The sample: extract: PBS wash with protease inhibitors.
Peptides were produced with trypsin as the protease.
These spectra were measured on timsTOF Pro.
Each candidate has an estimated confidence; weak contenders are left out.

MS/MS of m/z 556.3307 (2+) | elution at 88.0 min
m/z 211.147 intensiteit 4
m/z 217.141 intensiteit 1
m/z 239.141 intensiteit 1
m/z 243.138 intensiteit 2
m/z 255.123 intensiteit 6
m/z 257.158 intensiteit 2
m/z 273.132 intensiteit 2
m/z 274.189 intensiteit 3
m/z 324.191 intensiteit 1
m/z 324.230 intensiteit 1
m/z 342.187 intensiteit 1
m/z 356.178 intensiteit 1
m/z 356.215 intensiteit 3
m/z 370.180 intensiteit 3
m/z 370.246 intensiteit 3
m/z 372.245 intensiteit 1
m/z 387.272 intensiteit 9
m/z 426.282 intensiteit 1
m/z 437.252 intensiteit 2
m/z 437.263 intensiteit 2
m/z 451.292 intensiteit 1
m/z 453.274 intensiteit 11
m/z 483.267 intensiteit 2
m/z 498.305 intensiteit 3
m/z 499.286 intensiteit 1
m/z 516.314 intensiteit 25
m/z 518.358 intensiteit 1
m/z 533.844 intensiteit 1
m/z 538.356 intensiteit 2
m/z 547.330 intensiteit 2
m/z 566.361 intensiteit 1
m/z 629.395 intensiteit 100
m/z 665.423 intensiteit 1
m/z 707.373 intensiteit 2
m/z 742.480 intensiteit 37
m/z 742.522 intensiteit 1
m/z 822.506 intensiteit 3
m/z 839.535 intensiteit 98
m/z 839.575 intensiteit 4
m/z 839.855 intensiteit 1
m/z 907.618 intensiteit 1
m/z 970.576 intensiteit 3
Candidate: [Formyl]-IMPLIIEVR
Confidence: 65%
Not ruled out: [Formyl]-IMPLIEIVR - 25%
These differ by one swap of neighbours.
Observed mass: 1110.647 Da
Fragment ions (top candidate): 629.40 -> y5, 839.54 -> y7, 742.48 -> y6, 516.31 -> y4, 274.19 -> y2, 970.58 -> y8, 370.18 -> b3, 822.51 -> y7-NH3, 498.31 -> y4-H2O, 547.33 -> p-H2O 2+, 273.13 -> b2, 257.16 -> y2-NH3, 483.27 -> b4, 665.42 -> internal PLIIEV, 342.19 -> a3, 324.23 -> internal PLI, 499.29 -> y4-NH3